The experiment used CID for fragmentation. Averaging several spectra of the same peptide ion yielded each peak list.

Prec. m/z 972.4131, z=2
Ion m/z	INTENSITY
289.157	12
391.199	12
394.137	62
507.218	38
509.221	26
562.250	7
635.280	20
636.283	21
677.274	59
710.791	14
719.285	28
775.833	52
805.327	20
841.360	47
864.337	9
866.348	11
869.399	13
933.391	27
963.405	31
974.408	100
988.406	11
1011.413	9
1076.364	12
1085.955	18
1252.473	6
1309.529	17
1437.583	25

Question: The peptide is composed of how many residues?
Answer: 18 residues in total.

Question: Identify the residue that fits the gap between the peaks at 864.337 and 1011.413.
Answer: Spacing 147.076 -> phenylalanine (F), residue mass 147.068.

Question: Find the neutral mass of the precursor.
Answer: 1942.812 Da, from (m/z − 1.00728) × 2.

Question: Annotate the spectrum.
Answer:
m/z 289.16: y3
m/z 562.25: y6
m/z 677.27: y7
m/z 805.33: y8
m/z 933.39: y9
m/z 1252.47: y12
m/z 1309.53: y13
m/z 1437.58: y14
m/z 719.29: y14²⁺
m/z 775.83: y15²⁺
m/z 841.36: y16²⁺
m/z 394.14: b3
m/z 507.22: b4
m/z 635.28: b5
m/z 864.34: b8
m/z 1011.41: b9
m/z 710.79: y14-NH3²⁺
m/z 963.41: prec-H2O²⁺

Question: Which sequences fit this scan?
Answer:
  DFMIQGGDFQQN[+0.9840]N[+0.9840]GTGGR: very strong, 98%

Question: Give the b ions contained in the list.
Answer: b3, b4, b5, b8 and b9.

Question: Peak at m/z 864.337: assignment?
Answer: Peak at m/z 864.337, assigned b8: the first 8 residues (DFMIQGGD), charge 1+.

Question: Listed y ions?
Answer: y3, y6, y7, y8, y9, y12, y13, y14, y15 and y16.